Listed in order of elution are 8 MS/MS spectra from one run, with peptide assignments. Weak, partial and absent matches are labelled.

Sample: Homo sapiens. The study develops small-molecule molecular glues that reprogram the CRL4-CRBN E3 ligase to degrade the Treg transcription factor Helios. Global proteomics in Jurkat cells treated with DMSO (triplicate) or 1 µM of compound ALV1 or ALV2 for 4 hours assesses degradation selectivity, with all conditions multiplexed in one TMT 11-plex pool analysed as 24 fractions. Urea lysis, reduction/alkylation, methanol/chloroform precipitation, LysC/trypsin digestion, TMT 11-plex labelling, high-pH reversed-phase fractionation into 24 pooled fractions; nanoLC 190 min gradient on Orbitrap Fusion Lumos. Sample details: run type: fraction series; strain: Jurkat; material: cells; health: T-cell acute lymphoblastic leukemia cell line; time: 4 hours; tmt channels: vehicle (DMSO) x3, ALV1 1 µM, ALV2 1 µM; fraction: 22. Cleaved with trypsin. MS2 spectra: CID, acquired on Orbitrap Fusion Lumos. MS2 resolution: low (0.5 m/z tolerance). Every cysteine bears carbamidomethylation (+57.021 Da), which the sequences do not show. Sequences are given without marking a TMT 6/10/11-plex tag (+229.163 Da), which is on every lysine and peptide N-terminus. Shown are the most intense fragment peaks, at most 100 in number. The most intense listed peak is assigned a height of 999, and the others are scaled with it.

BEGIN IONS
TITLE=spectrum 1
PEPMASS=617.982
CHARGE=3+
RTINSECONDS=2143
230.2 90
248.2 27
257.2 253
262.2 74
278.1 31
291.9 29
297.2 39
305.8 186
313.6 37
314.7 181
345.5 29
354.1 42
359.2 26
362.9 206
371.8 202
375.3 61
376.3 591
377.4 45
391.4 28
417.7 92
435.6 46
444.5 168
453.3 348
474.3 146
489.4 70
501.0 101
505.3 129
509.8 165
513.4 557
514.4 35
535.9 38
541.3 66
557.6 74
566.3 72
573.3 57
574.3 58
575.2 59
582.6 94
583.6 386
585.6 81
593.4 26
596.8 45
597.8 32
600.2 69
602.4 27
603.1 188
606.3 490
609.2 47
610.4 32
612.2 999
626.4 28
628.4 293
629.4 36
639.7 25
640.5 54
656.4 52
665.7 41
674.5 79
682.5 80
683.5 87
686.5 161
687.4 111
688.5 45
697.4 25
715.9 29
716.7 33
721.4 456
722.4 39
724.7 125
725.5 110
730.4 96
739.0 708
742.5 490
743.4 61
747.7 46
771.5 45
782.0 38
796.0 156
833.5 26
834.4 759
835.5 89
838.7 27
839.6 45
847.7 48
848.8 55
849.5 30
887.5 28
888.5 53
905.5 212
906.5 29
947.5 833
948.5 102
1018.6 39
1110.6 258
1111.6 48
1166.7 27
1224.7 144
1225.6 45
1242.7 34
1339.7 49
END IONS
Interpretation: CDSEILYNN(+0.98)HK (98%)
Monoisotopic mass: 1850.9238 Da
Backbone bonds with an ion: 8 of 10
Species: Homo sapiens
Precursor neutral mass: 1850.924 Da
Fragment ions: y1 (376.3), y2 (513.4), y2^2+ (257.2), y3 (628.4), y3^2+ (314.7), y4 (742.5), y4^2+ (371.8), y5 (905.5), y5^2+ (453.3), y6 (1018.6), y6^2+ (509.8), y7^2+ (566.3), y9^2+ (674.5), b2 (505.3), b4 (721.4), b5 (834.4), b5^2+ (417.7), b6 (947.5), b6^2+ (474.3), b7 (1110.6), b8 (1224.7), b9 (1339.7), b10^2+ (739.0), y5-17 (888.5), b3-18 (574.3), prec-18^3+ (612.2), y1 M+1 (377.4), y2 M+1 (514.4), y3 M+1 (629.4), b4 M+1 (722.4), y4 M+1 (743.4), b5 M+1 (835.5), y5 M+1 (906.5), b6 M+1 (948.5), b7 M+1 (1111.6), b8 M+1 (1225.6)

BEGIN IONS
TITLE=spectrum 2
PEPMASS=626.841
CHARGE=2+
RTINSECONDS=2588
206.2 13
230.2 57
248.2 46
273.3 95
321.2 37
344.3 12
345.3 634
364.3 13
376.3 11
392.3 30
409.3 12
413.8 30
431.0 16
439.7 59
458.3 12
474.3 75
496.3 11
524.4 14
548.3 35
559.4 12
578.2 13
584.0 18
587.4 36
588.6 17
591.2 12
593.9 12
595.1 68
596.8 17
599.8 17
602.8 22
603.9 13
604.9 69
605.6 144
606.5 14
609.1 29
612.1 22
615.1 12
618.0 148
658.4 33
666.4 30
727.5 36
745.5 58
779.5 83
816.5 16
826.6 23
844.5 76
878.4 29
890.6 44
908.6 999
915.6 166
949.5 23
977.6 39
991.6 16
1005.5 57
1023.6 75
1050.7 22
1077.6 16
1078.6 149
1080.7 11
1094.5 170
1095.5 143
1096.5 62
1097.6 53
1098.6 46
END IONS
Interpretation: N(+0.98)EIASVAYR (99%)
Monoisotopic mass: 1251.6662 Da
Backbone bonds with an ion: 8 of 8
Species: Homo sapiens
Precursor neutral mass: 1251.667 Da
Fragment ions: y3 (409.3), y6 (666.4), y7 (779.5), y8 (908.6), b1 (345.3), b2 (474.3), b3 (587.4), b4 (658.4), b5 (745.5), b6 (844.5), b7 (915.6), b8 (1078.6), y2-17 (321.2), y3-17 (392.3), y8-18 (890.6), b5-18 (727.5), b6-18 (826.6), a8 (1050.7), prec-18^2+ (618.0), b3 M+1 (588.6)

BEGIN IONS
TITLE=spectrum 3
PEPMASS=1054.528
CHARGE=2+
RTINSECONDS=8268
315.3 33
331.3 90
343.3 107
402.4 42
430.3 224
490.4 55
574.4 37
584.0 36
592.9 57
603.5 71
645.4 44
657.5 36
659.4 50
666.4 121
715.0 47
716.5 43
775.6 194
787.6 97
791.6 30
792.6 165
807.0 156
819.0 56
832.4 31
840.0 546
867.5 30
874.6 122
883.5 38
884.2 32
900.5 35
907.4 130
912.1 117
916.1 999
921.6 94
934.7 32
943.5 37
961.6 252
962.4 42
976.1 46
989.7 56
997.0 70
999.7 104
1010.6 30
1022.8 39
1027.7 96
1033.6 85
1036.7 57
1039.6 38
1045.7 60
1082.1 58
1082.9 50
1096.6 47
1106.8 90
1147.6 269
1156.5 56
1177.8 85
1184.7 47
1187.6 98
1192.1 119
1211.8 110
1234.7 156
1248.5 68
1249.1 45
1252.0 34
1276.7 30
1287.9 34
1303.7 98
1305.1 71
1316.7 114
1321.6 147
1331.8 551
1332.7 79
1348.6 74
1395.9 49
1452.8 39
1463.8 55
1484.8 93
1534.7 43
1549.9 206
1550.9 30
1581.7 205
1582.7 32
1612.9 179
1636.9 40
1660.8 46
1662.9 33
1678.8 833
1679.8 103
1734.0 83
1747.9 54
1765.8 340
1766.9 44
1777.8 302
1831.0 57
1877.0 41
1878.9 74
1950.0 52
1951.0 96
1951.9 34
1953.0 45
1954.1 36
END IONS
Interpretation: LSPPYSSPQ(+0.98)EFAQDVGR (98%)
Monoisotopic mass: 2107.0425 Da
Backbone bonds with an ion: 14 of 16
Species: Homo sapiens
Precursor neutral mass: 2107.041 Da
Fragment ions: y3 (331.3), y5 (574.4), y6 (645.4), y7 (792.6), y8 (921.6), y10 (1147.6), y11 (1234.7), y12 (1321.6), y13 (1484.8), y14 (1581.7), y14^2+ (791.6), y15 (1678.8), y15^2+ (840.0), y16 (1765.8), y16^2+ (883.5), b1 (343.3), b2 (430.3), b5 (787.6), b6 (874.6), b7 (961.6), b9 (1187.6), b10 (1316.7), b11 (1463.8), b12 (1534.7), b13 (1662.9), b14 (1777.8), b15 (1877.0), y9-17 (1033.6), y12-18 (1303.7), y15-18 (1660.8), y16-18 (1747.9), b7-18 (943.5), a1 (315.3), a2 (402.4), prec-18^2+ (1045.7), y14 M+1 (1582.7), y15 M+1 (1679.8), y16 M+1 (1766.9)

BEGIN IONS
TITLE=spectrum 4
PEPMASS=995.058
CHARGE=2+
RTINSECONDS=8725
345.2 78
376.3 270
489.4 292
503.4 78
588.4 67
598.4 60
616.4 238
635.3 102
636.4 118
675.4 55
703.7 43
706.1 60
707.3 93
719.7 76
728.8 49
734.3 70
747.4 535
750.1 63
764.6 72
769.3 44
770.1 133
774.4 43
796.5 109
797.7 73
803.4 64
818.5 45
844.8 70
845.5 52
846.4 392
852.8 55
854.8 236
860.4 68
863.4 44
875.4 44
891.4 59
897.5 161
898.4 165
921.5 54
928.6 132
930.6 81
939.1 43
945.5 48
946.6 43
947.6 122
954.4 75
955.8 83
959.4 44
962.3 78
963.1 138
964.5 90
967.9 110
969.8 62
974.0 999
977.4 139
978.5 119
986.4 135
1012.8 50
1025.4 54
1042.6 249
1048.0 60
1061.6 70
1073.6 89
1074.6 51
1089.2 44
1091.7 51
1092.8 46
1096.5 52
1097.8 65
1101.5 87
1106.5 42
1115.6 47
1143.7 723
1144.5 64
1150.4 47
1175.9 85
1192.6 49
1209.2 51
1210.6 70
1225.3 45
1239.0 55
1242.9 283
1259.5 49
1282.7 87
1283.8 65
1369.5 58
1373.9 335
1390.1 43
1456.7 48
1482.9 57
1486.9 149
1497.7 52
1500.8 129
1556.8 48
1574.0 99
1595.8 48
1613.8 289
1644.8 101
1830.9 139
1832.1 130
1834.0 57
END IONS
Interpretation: unknown
Precursor neutral mass: 1988.101 Da

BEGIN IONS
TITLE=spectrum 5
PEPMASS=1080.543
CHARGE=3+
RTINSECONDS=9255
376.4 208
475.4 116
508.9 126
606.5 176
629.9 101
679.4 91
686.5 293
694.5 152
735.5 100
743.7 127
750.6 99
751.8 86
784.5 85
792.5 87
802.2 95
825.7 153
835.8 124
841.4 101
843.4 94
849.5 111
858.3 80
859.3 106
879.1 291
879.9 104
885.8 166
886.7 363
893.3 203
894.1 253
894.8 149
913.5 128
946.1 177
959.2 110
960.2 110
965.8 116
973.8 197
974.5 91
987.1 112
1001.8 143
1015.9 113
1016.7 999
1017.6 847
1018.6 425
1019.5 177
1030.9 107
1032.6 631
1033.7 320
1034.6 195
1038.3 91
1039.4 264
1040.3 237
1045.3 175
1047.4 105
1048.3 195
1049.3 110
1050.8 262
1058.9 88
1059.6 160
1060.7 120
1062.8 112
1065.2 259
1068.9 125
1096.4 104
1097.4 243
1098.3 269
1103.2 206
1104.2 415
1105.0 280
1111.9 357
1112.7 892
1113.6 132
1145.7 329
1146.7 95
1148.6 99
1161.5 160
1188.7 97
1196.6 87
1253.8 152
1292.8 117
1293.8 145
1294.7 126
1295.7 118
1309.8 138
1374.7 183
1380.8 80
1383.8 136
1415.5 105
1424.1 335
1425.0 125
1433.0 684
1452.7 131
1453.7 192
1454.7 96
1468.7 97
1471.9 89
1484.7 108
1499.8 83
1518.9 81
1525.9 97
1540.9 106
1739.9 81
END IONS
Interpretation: AYH(+15.99)EQLTVAEITNACFEPANQ(+0.98)MVK (65%); alternatively AYHEQLTVAEITNACFEPAN(+0.98)QM(+15.99)VK (10%); alternatively AYHEQLTVAEITN(+0.98)ACFEPANQM(+15.99)VK (10%); alternatively AYHEQ(+0.98)LTVAEITNACFEPANQM(+15.99)VK (5%)
The fragments leave the site open.
Species: Homo sapiens
Precursor neutral mass: 3238.607 Da
Fragment ions (top candidate): y1 (376.4), y2 (475.4), y3 (606.5), y4 (735.5), y5 (849.5), y9 (1293.8), y10 (1453.7), y13 (1739.9), b9^2+ (629.9), b10^2+ (694.5), b14^2+ (894.1), b16^2+ (1047.4), b17^2+ (1111.9), b23^2+ (1433.0), b23-18^2+ or b23-17^2+ (1424.1), y9 M+1 (1294.7), y10 M+1 (1454.7)

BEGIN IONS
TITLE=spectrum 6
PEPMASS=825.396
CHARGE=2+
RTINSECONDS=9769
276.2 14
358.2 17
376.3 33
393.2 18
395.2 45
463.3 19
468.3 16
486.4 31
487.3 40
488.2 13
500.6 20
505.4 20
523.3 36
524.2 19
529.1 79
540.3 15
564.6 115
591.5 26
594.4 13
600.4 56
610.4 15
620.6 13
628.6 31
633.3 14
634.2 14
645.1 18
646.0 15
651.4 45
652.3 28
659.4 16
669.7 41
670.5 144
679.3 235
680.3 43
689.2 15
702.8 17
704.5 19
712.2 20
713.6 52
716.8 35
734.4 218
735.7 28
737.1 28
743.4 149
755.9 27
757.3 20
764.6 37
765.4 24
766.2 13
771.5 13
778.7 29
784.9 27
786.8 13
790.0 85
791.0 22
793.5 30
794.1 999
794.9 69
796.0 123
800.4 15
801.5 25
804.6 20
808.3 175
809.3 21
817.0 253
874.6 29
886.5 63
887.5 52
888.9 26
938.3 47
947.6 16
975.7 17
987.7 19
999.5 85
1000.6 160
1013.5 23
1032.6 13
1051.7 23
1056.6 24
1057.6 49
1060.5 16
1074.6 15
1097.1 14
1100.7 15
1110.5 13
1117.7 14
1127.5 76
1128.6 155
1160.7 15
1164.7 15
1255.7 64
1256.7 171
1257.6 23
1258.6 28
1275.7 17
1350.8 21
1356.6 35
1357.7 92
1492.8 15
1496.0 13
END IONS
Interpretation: YFGCELGAQTQF (90%)
Monoisotopic mass: 1648.7758 Da
Backbone bonds with an ion: 6 of 11
Species: Homo sapiens
Precursor neutral mass: 1648.777 Da
Fragment ions: y3 (395.2), y4 (523.3), y6 (651.4), y7 (764.6), b5 (886.5), b6 (999.5), b7 (1056.6), b8 (1127.5), b9 (1255.7), b10 (1356.6), y4-18 (505.4)

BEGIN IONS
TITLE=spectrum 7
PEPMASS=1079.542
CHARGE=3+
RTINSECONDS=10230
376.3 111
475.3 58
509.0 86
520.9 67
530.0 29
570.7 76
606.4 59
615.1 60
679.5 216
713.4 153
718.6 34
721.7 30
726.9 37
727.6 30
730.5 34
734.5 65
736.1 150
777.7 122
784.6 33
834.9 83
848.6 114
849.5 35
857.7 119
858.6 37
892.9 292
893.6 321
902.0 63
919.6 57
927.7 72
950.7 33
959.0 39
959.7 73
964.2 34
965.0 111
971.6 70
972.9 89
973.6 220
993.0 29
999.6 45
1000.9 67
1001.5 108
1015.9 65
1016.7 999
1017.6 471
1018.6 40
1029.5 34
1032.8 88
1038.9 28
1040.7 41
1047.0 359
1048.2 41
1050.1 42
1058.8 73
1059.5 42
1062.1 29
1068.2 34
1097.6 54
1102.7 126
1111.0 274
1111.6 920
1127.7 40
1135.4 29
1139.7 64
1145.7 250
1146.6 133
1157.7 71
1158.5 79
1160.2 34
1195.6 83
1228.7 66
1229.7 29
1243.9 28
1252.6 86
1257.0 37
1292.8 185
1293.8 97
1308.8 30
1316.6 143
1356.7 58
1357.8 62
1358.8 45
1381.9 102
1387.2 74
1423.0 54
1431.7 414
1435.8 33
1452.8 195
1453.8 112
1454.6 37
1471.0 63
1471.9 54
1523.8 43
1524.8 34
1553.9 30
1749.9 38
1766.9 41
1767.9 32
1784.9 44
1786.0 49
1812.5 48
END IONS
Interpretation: AYHEQLSVAEIT(+27.99)NACFEPANQMVK (85%); alternatively something unlisted (15%)
Monoisotopic mass: 3235.6048 Da
Backbone bonds with an ion: 19 of 23
Precursor neutral mass: 3235.604 Da
Fragment ions: y1 (376.3), y3 (606.4), y4 (734.5), y5 (848.6), y6 (919.6), y7 (1016.7), y7^2+ (509.0), y8 (1145.7), y9 (1292.8), y10 (1452.8), y11 (1523.8), y13 (1766.9), y22^2+ (1387.2), b4 (730.5), b6 (971.6), b7^2+ (530.0), b8 (1157.7), b9 (1228.7), b10 (1357.8), b10^2+ (679.5), b11^2+ (736.1), b13^2+ (857.7), b14^2+ (892.9), b15^2+ (972.9), b16^2+ (1047.0), b17^2+ (1111.0), b19^2+ (1195.6), b21^2+ (1316.6), b22^2+ (1381.9), y7-17 (999.6), y8-18 (1127.7), y13-17 (1749.9), b4-17 (713.4), b8-18 (1139.7), y5 M+1 (849.5), y7 M+1 (1017.6), y8 M+1 (1146.6), b9 M+1 (1229.7), y9 M+1 (1293.8), b10 M+1 (1358.8), y11 M+1 (1524.8), y13 M+1 (1767.9)

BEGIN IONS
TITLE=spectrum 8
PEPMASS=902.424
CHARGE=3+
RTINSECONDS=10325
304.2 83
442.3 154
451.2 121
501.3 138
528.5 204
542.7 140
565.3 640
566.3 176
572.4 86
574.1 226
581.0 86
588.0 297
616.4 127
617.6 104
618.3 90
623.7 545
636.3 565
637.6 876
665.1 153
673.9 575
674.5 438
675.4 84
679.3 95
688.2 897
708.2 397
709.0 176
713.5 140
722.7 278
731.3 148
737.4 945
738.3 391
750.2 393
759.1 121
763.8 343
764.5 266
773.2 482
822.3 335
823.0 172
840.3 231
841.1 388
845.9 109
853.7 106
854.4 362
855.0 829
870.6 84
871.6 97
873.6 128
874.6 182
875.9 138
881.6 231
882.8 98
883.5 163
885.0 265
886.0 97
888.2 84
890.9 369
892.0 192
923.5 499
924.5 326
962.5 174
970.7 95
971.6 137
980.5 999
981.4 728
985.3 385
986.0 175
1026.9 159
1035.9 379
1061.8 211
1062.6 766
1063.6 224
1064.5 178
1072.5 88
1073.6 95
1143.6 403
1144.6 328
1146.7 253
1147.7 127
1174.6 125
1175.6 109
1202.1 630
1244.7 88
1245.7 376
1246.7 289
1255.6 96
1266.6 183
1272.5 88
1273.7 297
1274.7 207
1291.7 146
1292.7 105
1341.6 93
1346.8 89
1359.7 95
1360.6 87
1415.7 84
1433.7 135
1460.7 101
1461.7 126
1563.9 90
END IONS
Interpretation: unknown
Precursor neutral mass: 2704.250 Da